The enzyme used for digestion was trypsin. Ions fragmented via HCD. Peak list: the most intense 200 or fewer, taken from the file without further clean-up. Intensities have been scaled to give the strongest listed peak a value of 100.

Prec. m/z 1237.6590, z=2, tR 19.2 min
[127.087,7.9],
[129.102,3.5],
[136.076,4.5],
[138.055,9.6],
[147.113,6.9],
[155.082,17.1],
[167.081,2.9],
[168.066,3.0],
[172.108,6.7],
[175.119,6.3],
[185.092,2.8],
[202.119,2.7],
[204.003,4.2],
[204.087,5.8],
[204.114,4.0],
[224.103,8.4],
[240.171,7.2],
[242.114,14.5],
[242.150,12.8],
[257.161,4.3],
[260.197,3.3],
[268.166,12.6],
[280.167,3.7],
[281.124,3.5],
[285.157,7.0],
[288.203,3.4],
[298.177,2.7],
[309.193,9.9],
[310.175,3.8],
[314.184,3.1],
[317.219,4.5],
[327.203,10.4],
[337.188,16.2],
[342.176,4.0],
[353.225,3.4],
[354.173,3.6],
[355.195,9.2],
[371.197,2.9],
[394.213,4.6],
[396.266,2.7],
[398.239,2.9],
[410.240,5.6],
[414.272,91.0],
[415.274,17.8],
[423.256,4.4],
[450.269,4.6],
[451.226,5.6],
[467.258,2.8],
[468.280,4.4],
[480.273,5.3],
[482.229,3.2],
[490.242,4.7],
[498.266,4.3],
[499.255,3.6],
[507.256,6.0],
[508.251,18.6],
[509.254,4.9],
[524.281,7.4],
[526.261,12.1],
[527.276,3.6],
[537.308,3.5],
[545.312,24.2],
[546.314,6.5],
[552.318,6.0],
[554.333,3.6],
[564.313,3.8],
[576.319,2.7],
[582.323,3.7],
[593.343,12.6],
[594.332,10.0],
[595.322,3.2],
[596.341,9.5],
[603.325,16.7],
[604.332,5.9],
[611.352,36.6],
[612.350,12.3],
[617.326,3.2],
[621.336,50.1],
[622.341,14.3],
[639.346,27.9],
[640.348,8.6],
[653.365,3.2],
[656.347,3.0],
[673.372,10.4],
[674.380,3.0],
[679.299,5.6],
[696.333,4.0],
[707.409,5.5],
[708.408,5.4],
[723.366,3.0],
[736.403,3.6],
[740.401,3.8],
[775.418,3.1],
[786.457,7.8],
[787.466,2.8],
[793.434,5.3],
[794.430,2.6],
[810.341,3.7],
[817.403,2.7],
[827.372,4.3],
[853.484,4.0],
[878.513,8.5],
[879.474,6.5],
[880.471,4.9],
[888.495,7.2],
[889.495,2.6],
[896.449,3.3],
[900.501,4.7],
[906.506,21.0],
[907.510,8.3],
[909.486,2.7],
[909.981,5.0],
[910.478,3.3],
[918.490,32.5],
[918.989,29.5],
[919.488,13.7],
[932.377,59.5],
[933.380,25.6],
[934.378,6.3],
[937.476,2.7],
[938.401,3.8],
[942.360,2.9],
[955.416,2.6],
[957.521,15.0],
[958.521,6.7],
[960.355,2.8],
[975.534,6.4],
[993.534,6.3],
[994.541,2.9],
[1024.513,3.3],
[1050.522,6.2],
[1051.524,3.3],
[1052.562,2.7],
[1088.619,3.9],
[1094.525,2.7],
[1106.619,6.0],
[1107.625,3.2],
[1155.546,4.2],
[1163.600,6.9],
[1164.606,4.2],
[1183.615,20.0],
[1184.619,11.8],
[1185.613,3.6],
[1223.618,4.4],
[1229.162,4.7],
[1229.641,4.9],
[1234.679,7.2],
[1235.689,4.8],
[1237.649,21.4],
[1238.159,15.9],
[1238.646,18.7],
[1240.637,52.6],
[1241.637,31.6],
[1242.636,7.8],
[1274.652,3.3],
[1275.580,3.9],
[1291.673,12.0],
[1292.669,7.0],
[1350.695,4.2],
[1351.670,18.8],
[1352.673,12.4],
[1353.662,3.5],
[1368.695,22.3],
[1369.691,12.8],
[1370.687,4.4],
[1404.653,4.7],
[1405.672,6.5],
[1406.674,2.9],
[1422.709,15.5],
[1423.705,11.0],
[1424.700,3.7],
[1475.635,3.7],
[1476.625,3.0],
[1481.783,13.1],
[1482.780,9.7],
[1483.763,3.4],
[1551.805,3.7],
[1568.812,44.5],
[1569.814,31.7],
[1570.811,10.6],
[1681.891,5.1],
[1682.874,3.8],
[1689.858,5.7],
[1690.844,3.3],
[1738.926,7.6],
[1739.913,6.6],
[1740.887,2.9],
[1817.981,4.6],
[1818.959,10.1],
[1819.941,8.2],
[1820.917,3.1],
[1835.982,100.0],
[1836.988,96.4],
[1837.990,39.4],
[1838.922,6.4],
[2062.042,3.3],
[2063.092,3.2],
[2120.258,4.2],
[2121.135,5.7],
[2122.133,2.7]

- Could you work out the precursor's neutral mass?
  (m/z − 1.00728) × 2 = 2473.303 Da.

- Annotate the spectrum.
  [(147.11, "y1"), (260.20, "y2"), (317.22, "y3"), (414.27, "y4"), (545.31, "y5"), (673.37, "y6"), (786.46, "y7"), (900.50, "y8"), (957.52, "y9"), (1183.62, "y11"), (1240.64, "y12"), (1368.70, "y13"), (1481.78, "y14"), (1568.81, "y15"), (1681.89, "y16"), (1738.93, "y17"), (1835.98, "y18"), (918.49, "y18(2+)"), (2063.09, "y21"), (155.08, "b2"), (242.11, "b3"), (355.20, "b4"), (526.26, "b7"), (639.35, "b8"), (736.40, "b9"), (906.51, "b11"), (993.53, "b12"), (1106.62, "b13"), (1234.68, "b14"), (129.10, "y1-H2O"), (656.35, "y6-NH3"), (1223.62, "y12-NH3"), (1350.70, "y13-H2O"), (1351.67, "y13-NH3"), (1818.96, "y18-NH3"), (909.49, "y18-H2O(2+)"), (909.98, "y18-NH3(2+)"), (224.10, "b3-H2O"), (337.19, "b4-H2O"), (394.21, "b5-H2O"), (451.23, "b6-H2O"), (508.25, "b7-H2O"), (621.34, "b8-H2O"), (775.42, "b10-H2O"), (888.50, "b11-H2O"), (975.53, "b12-H2O"), (1088.62, "b13-H2O"), (127.09, "a2"), (327.20, "a4"), (498.27, "a7"), (611.35, "a8"), (708.41, "a9"), (878.51, "a11"), (167.08, "int(PS-H2O)"), (185.09, "int(PS)"), (242.15, "int(IQ)"), (268.17, "int(GLP)"), (280.17, "int(PSI-H2O)"), (285.16, "int(GNL)"), (298.18, "int(PSI)"), (468.28, "int(PGISI)"), (596.34, "int(PGISIQ)"), (415.27, "y4 13C"), (509.25, "b7-H2O 13C"), (546.31, "y5 13C"), (612.35, "a8 13C"), (622.34, "b8-H2O 13C"), (640.35, "b8 13C"), (674.38, "y6 13C"), (787.47, "y7 13C"), (889.50, "b11-H2O 13C"), (907.51, "b11 13C"), (910.48, "y18-NH3(2+) 13C"), (918.99, "y18(2+) 13C"), (919.49, "y18(2+) 13C2"), (958.52, "y9 13C"), (994.54, "b12 13C"), (1107.63, "b13 13C"), (1184.62, "y11 13C"), (1185.61, "y11 13C2"), (1235.69, "b14 13C"), (1241.64, "y12 13C"), (1242.64, "y12 13C2"), (1352.67, "y13-NH3 13C"), (1369.69, "y13 13C"), (1370.69, "y13 13C2"), (1482.78, "y14 13C"), (1569.81, "y15 13C"), (1570.81, "y15 13C2"), (1836.99, "y18 13C"), (1837.99, "y18 13C2")]

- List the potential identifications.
  GPSIGGGLPGISIQGPEGNLQMPGIK
Certainty: almost certain, 99%

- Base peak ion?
  At m/z 1835.982: y18, corresponding to the last 18 residues (PGISIQGPEGNLQMPGIK), charge 1+.

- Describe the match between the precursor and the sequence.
  With a calculated m/z of 1237.6572, the error comes to +1.4 ppm.

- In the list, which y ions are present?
  y1, y2, y3, y4, y5, y6, y7, y8, y9, y11, y12, y13, y14, y15, y16, y17, y18 and y21.